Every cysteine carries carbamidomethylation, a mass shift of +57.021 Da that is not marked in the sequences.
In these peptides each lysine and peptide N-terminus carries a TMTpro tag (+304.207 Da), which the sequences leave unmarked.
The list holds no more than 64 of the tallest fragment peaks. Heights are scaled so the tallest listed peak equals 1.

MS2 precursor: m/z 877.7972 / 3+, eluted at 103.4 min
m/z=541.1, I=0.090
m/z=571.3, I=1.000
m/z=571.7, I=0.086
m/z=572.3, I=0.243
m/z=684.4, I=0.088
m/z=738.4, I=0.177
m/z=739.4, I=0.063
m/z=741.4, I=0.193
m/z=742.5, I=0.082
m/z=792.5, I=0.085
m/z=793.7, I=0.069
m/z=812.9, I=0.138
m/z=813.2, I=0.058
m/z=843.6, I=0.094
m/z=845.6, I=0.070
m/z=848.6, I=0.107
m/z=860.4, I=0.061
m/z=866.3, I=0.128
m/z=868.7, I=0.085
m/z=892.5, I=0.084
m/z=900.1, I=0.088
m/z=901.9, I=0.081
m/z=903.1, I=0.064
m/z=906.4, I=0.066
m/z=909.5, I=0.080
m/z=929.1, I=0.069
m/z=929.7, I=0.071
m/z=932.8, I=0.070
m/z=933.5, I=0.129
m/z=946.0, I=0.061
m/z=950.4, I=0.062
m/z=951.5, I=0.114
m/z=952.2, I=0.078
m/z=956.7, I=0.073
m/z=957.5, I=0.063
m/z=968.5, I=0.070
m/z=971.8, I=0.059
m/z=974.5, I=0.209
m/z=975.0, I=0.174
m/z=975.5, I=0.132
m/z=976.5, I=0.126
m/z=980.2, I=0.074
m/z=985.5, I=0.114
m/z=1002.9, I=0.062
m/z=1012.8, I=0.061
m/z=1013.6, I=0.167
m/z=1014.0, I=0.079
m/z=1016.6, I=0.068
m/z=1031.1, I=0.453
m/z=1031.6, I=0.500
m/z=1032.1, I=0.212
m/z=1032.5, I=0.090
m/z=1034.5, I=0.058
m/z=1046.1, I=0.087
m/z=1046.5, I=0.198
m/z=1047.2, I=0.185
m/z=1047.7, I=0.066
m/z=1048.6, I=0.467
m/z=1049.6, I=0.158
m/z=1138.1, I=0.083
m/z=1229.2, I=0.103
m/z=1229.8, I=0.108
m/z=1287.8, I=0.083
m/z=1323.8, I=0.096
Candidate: CSWPGGVPAASLQFQGLPEGIR 0.90
Mods: only the fixed ones; Theoretical neutral mass: 2630.3600 Da; Precursor mass error: +3.7 ppm; Share of listed intensity explained: 40%; Cleavages seen: 9 of 21; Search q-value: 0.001; Source protein: V-set and immunoglobulin domain containing 10 like (VSIG10L, F7DFE6); Organism: Macaca mulatta; Observed mass: 2630.370 Da; Order not shown by the fragments: C1-W3, P4-G5, G6-V7, P8-A10, S11-Q13, F14-Q15, P18-I21
Matched peaks: 571.3 y_5+, 684.4 y_6+, 738.4 b_3+, 739.4 b_3+ isotope, 741.4 y_7+, 742.5 y_7+ isotope, 792.5 y_15++, 892.5 b_5+, 946.0 b_15++, 974.5 b_16++, 1016.6 y_9+, 1031.1 b_17++, 1048.6 b_7+, 1049.6 b_7+ isotope, 1229.2 b_21++, 1287.8 b_10+

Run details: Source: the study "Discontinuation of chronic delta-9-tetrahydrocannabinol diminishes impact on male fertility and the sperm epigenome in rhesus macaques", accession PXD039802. Species: Macaca mulatta. Seminal fluid proteins digested on S-Trap micro with trypsin, labelled with TMTpro 18-plex in two plexes with pooled references; 2D reversed-phase fractionation (20 fractions), 140-min LC, Orbitrap Fusion SPS-MS3. Experimental condition: run type: fraction series; material: seminal fluid; mixed conditions: pre-THC, moderate THC, heavy THC and post-discontinuation samples plus pooled reference. Proteolysis: trypsin. Data were collected on Orbitrap Fusion. The fragment scans are low resolution (about ±0.5 m/z).